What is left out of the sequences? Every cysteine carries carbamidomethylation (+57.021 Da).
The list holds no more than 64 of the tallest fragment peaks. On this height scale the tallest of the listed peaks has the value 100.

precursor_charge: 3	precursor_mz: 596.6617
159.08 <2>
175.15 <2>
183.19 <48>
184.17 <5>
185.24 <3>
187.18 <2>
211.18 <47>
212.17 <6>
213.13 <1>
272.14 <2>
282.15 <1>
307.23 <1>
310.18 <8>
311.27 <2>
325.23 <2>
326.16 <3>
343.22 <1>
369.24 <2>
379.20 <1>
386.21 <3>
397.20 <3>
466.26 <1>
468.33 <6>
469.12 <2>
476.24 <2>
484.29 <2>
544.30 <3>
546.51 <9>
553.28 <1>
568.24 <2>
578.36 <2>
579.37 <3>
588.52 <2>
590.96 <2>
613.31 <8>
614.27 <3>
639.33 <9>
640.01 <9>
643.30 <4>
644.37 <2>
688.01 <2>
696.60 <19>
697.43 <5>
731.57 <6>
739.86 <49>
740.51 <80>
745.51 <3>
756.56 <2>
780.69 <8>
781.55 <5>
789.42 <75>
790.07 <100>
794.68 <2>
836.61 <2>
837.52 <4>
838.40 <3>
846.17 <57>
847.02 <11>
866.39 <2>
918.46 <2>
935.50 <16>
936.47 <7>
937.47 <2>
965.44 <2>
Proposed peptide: PLVSNWRPPQPINNR (confidence 0.99)
Molecular formula: C80H126N26O21; Calculated monoisotopic mass: 1786.9591 Da; Backbone bonds with an ion: 9 of 14; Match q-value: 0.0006; Protein's organism: Homo sapiens; Precursor neutral mass: 1786.963 Da; Order not fixed by the main ion series: P8-Q10, P11-N14
Marked peaks:
| m/z | ion |
|---|---|
| 175.15 | y1+ |
| 613.31 | y5+ |
| 935.50 | y8+ |
| 468.33 | y8++ |
| 546.51 | y9++ |
| 639.33 | y10++ |
| 696.60 | y11++ |
| 739.86 | y12++ |
| 789.42 | y13++ |
| 846.17 | y14++ |
| 211.18 | b2+ |
| 310.18 | b3+ |
| 397.20 | b4+ |
| 588.52 | b10++ |
| 386.21 | y3-NH3+ |
| 780.69 | y13-H2O++ |
| 579.37 | b10-H2O++ |
| 183.19 | a2+ |
| 369.24 | a4+ |
| 614.27 | y5+ isotope |
| 936.47 | y8+ isotope |

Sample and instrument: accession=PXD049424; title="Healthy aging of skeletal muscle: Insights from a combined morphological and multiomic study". Material from Homo sapiens was analysed. Recorded for this sample: material: skeletal muscle biopsy; clinical group: healthy (no neuromuscular disorder); extract: whole tissue protein lysate, tryptic digest. The peptides result from digestion with trypsin. Acquired on Orbitrap Fusion Lumos with HCD. Fragment m/z values are accurate only to about 0.5.